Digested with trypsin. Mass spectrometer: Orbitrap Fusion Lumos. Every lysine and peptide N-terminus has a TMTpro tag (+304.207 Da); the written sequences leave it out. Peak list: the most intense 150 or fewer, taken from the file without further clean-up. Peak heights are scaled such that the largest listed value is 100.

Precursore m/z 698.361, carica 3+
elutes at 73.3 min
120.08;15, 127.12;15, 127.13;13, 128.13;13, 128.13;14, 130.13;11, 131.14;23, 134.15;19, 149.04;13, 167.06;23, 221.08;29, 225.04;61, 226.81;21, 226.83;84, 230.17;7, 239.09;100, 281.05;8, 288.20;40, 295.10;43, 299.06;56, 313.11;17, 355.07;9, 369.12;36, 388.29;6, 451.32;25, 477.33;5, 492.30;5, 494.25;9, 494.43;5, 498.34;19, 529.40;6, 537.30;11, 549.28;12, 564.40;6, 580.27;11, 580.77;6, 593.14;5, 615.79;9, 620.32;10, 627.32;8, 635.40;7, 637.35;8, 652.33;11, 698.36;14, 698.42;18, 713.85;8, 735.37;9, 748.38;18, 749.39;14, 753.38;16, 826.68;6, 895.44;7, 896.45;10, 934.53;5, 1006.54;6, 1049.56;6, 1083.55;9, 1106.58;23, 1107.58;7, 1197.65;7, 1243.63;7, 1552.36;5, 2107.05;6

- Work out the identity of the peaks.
  288.20 is y2, 131.14 is reporter, 1106.58 is y10, 134.15 is reporter, 753.38 is b4, 127.12 is reporter, 120.08 is immonium F, 698.36 is precursor+++, 128.13 is reporter, 127.13 is reporter, 128.13 is reporter, 130.13 is reporter, 652.33 is b3, 580.27 is b8++, 537.30 is b2, 735.37 is b4-H2O, 494.25 is b6++, 615.79 is b9++, 713.85 is b11-H2O++, 1107.58 is y10 13C, 1243.63 is y11, 1049.56 is y9, 580.77 is b8++ 13C, 934.53 is y8

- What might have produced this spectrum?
  TMN(+0.98)TPHGDAITVFDLR
Estimated confidence: almost certain, 99%
Alternatives: none

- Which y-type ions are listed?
  y2, y8, y9, y10 and y11.

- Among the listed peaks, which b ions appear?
  b2, b3, b4, b6, b8 and b9.

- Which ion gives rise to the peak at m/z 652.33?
  That peak, m/z 652.33, is b3: the first 3 residues (TMN), charge 1+.

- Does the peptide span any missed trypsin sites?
  Zero.